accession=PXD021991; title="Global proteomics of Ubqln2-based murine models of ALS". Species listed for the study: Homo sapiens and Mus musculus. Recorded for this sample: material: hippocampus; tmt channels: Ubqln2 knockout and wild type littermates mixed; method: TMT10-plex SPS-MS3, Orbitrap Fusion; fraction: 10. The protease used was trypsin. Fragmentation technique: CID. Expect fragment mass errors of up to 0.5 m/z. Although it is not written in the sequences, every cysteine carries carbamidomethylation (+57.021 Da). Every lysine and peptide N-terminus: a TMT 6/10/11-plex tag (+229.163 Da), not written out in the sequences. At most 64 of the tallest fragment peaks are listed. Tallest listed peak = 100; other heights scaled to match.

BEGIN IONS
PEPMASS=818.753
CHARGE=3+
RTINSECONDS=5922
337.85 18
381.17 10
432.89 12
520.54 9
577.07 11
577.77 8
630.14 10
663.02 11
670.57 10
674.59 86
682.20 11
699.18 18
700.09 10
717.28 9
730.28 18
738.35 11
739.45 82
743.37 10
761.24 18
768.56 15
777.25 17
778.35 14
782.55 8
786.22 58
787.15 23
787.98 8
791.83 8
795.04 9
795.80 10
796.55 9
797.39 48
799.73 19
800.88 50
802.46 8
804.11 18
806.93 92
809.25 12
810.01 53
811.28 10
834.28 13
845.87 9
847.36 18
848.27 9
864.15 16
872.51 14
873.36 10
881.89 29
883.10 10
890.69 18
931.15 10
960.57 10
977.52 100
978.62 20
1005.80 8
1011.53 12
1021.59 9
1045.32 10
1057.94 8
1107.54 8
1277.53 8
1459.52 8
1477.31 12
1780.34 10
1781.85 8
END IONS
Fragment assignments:
337.85	y5^2
381.17	y6^2
577.07	b3 or y4
674.59	y5
730.28	y14-H2O^2
739.45	y14^2
761.24	y6
777.25	b5
795.80	y15^2
804.11	b14^2
847.36	b15^2
864.15	b6
881.89	b16-H2O^2
890.69	b16^2
977.52	b7
978.62	b7 M+1
1011.53	b19^2
Best match: TVM(ox)SLSLPSDGTGDSSPGSGK (90%)
Calculated mass: 2453.2361 Da
From protein: G protein-regulated inducer of neurite outgrowth 3 (Gprin3, Q8BWS5)
Location: 590-610
Order taken from the database: T1-L5, P8-D14, P17-S19, G20-K21